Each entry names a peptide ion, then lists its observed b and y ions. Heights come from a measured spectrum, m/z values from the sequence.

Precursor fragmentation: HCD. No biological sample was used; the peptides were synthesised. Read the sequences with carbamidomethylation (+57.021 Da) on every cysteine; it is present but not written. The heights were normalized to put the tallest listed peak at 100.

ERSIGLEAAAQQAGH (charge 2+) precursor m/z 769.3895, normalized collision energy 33
    156.0768;100.0 = y1
    213.0982;71.0 = y2
    284.1353;36.0 = y3
    1382.7023;33.0 = b14
    998.5266;17.0 = b10
    1126.5851;17.0 = b11
    785.4152;15.0 = b7
    927.4894;15.0 = b9
    1325.6808;15.0 = b13
    1254.6437;14.0 = b12
    856.4523;10.0 = b8
    412.1939;9.0 = y4
    611.2896;9.0 = y6
    428.7298;8.0 = b8^2
    464.2484;8.0 = b9^2
    656.3726;7.0 = b6
    682.3267;6.0 = y7
    704.8682;6.0 = y14^2
    753.3638;6.0 = y8
    286.1510;5.0 = b2
    499.7669;5.0 = b10^2
    373.1830;4.0 = b3
    486.2671;4.0 = b4
    540.2525;4.0 = y5
    1052.5120;4.0 = y11
    563.7962;3.0 = b11^2
    627.8255;3.0 = b12^2
    882.4064;3.0 = y9
    393.2112;2.0 = b7^2
    543.2885;2.0 = b5
    663.3441;2.0 = b13^2
    1252.6281;2.0 = y13

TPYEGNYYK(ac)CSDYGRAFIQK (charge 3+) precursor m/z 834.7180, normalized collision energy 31
    1006.4702;100.0 = y16^2
    1152.5232;88.0 = y18^2
    1070.9915;81.0 = y17^2
    1344.6365;66.0 = y11
    839.4063;61.0 = y13^2
    147.1128;48.0 = y1
    982.5469;47.0 = y8
    199.1077;46.0 = b2
    362.1711;42.0 = b3
    275.1714;41.0 = y2
    757.8746;38.0 = y12^2
    920.9380;38.0 = y14^2
    491.2137;36.0 = b4
    1514.7421;34.0 = y12
    819.4835;33.0 = y7
    491.7771;20.0 = y8^2
    1097.5739;19.0 = y9
    977.9595;16.0 = y15^2
    672.8219;15.0 = y11^2
    388.2554;13.0 = y3

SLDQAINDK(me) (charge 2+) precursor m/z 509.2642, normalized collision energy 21
    817.4050;100.0 = y7
    201.1234;57.0 = b2
    574.3195;35.0 = y5
    503.2824;29.0 = y4
    409.2061;24.0 = y7^2
    702.3781;22.0 = y6
    316.1503;18.0 = b3
    390.1983;17.0 = y3
    515.2460;11.0 = b5
    444.2089;9.0 = b4
    465.7482;7.0 = y8^2
    628.3301;4.0 = b6
    276.1554;3.0 = y2
    161.1284;2.0 = y1
    351.6927;2.0 = y6^2

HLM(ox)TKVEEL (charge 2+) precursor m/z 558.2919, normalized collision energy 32
    251.1503;100.0 = b2
    492.7446;43.0 = b8^2
    865.4335;34.0 = y7
    627.3283;29.0 = b5
    132.1019;26.0 = y1
    855.4393;24.0 = b7
    428.2233;22.0 = b7^2
    978.5176;22.0 = y8
    499.2333;19.0 = b4
    718.3981;18.0 = y6
    726.3967;15.0 = b6
    363.7020;13.0 = b6^2
    261.1445;12.0 = y2
    398.1856;10.0 = b3
    617.3505;8.0 = y5
    390.1871;7.0 = y3
    984.4819;6.0 = b8